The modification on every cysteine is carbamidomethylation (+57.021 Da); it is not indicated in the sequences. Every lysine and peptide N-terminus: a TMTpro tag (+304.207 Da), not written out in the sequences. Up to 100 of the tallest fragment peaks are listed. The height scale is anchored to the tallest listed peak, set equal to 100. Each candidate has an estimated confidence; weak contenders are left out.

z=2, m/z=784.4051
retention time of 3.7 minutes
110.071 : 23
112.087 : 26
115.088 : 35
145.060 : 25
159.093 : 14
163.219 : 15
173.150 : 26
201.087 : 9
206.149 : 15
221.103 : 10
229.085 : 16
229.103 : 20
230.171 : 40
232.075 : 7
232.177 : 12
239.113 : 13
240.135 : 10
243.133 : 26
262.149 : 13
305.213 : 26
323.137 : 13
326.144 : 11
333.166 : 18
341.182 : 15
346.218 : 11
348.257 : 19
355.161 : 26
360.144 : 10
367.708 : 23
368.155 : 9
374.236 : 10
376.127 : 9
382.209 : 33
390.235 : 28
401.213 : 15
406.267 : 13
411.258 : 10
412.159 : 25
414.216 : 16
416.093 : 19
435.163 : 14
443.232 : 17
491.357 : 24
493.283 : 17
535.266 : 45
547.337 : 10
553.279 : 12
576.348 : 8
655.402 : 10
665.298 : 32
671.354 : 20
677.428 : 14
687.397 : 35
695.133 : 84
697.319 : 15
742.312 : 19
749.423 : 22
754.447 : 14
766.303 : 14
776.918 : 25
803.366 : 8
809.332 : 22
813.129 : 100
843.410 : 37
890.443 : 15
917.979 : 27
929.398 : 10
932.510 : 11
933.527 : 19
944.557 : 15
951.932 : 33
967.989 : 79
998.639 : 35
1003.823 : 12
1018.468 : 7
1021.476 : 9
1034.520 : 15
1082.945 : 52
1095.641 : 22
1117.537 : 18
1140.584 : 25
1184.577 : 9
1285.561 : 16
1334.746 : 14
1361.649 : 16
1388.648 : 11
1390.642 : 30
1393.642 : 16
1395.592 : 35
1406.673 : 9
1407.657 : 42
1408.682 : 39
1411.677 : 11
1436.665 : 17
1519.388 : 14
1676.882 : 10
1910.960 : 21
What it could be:
  LEEGQATSWSR, probability 90%
Modifications: only the fixed ones
Formula: C61[13C]7H107N17[15N]2O23
Monoisotopic mass: 1566.7963 Da
Backbone bonds with an ion: 4 of 10
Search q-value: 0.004
Order taken from the database: L1-E2, E3-A6, S8-W9, S10-R11
What each peak is: 262.15 = y2 | 535.27 = y4 | 1021.48 = y9 | 547.34 = b2 | 932.51 = b6 | 112.09 = immonium R-NH3 | 159.09 = immonium W

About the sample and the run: This sample is of Homo sapiens origin. Experimental condition: run type: fraction series; material: spinal cord tissue; extract: high-pH reversed-phase peptide fraction; fraction: 56. Proteins were subjected to digestion with trypsin. Spectra were acquired by HCD fragmentation; the instrument was Orbitrap Astral.